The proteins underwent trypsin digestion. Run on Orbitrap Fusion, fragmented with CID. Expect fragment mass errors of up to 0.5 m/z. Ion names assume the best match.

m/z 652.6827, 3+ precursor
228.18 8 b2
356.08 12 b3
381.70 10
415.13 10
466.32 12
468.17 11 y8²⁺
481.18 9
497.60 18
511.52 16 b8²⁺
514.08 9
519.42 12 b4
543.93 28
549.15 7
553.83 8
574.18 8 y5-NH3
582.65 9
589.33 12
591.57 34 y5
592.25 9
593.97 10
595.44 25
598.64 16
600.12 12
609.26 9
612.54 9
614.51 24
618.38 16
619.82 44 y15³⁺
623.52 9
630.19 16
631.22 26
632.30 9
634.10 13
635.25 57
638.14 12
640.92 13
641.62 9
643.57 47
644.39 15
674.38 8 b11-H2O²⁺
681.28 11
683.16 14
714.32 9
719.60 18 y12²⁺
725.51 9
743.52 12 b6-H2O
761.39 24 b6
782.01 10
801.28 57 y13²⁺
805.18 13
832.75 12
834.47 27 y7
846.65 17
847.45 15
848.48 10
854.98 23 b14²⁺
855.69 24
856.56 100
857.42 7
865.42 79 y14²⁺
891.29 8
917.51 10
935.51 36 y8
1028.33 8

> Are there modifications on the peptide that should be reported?
The answer is no.

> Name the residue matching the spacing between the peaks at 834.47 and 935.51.
The distance between the peaks is 101.04, which fits the residue mass of threonine (T), 101.05.

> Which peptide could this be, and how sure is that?
VKQYKNPYTNETIETK
Certainty: 99%